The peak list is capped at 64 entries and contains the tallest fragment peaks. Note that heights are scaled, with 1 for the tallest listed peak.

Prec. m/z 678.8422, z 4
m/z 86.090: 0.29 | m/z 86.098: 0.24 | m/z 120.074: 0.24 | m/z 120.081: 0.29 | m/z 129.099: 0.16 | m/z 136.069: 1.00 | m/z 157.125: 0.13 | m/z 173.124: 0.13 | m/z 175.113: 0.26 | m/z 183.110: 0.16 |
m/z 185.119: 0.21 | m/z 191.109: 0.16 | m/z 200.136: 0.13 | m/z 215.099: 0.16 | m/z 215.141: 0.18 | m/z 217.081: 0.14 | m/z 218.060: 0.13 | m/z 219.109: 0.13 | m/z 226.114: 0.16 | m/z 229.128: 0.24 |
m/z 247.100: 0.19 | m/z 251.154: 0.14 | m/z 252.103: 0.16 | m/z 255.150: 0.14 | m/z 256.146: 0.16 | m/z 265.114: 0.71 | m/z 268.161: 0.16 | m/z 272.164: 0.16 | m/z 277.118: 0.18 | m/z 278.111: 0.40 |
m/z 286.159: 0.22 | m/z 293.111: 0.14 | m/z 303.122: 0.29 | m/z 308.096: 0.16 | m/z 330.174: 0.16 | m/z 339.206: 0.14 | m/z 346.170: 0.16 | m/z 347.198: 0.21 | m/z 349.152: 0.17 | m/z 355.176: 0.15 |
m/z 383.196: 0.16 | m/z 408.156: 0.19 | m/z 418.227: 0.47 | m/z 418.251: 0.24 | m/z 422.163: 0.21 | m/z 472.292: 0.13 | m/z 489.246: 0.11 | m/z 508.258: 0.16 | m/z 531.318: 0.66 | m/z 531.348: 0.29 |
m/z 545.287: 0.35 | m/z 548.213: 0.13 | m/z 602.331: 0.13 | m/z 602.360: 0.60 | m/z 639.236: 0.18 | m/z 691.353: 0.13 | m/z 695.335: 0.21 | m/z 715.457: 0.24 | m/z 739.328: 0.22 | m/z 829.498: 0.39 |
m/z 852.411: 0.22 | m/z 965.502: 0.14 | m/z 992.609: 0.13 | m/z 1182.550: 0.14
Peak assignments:
| m/z | ion |
|---|---|
| 86.098 | imm L/I |
| 120.081 | imm F |
| 229.128 | y2-NH3 |
| 265.114 | a2 |
| 293.111 | b2 |
| 330.174 | y3-NH3 |
| 347.198 | y3 |
| 422.163 | b3-H2O |
| 531.318 | y5 |
| 602.360 | y6 |
| 639.236 | b5-H2O |
| 715.457 | y7 |
| 829.498 | y8 |
Ranking:
1. EYFC[Carbamidomethyl]GLLHNC[Carbamidomethyl]VLDVYNLALATAR | fairly confident
Modified residues: carbamidomethylation on C4 and carbamidomethylation on C10 | Mass error: +7.3 ppm

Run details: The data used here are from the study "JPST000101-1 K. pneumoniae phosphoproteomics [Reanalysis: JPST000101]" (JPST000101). The biological source of the sample is Klebsiella pneumoniae. Recorded for this sample: extract: phosphopeptide enrichment. Protease used: trypsin. The peptides were measured on TripleTOF 5600.